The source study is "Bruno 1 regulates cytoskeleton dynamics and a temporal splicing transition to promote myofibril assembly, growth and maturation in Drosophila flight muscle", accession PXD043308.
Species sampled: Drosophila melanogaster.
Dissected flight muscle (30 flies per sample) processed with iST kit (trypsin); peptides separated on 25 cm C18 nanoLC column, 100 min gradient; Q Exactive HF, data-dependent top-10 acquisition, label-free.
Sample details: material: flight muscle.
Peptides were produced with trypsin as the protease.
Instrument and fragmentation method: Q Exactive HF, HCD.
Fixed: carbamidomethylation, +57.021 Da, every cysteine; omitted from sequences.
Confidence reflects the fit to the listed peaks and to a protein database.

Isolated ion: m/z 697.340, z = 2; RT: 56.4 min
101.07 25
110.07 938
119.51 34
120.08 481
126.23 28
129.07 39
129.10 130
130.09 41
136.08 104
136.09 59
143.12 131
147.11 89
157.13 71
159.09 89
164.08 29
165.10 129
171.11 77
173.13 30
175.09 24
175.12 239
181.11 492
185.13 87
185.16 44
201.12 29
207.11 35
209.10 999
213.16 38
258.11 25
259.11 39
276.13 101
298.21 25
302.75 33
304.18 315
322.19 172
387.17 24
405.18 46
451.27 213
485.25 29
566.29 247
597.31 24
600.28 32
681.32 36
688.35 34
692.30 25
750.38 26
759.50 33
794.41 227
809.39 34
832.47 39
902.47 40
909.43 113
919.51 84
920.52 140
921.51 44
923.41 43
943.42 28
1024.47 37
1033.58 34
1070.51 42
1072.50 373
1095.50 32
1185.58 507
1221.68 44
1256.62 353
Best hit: HAIYDLDDIYR - 99%
Chemical formula: C63H92N16O20
Ion assignments:
H immonium: 110.07
Y immonium: 136.08
AI-CO internal: 157.13
y1: 175.12
a2: 181.11
AI internal: 185.13
b2: 209.10
b3-H2O: 304.18
b3: 322.19
y3: 451.27
b4: 485.25
y4: 566.29
b5: 600.28
y5: 681.32
parent-H2O++: 688.35
y6: 794.41
y7: 909.43
b8: 943.42
y8: 1072.50
y9: 1185.58
y10: 1256.62